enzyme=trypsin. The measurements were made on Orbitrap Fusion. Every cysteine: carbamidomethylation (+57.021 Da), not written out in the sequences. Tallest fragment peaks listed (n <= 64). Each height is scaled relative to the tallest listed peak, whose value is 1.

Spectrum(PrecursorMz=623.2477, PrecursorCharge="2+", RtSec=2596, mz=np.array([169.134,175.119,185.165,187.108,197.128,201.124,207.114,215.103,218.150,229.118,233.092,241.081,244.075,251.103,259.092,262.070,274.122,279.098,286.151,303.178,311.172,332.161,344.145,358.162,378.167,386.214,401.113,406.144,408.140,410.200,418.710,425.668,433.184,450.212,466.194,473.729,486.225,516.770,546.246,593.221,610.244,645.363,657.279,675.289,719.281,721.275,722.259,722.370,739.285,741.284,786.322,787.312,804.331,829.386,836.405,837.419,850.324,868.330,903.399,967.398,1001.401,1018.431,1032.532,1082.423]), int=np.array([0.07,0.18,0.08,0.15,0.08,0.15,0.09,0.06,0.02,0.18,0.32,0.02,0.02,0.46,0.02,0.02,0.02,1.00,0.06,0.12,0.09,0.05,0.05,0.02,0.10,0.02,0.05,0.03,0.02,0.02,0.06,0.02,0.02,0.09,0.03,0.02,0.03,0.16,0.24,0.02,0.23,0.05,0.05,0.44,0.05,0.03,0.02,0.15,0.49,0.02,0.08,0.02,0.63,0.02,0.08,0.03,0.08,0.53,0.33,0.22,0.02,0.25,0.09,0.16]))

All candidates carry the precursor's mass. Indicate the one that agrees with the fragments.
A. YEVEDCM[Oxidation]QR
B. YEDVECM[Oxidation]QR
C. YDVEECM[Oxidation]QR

Option C.

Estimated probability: 99%
Annotation:
- y_1, 175.12
- internal DV-28, 187.11
- internal VE-28, 201.12
- internal DV, 215.10
- internal VE, 229.12
- internal EE-18, 241.08
- a_2, 251.10
- internal EE, 259.09
- b_2, 279.10
- y_2-17, 286.15
- y_2, 303.18
- internal DVE, 344.15
- internal VEE, 358.16
- b_3, 378.17
- y_3-64, 386.21
- y_3-17, 433.18
- y_3, 450.21
- y_4-64, 546.25
- y_4-17, 593.22
- y_4, 610.24
- y_5-64, 675.29
- y_5-18, 721.28
- y_5-17, 722.26
- y_5, 739.29
- y_6-64, 804.33
- y_6-18, 850.32
- y_6, 868.33
- y_7-64, 903.40
- y_7, 967.40
- y_8-64, 1018.43
- y_8, 1082.42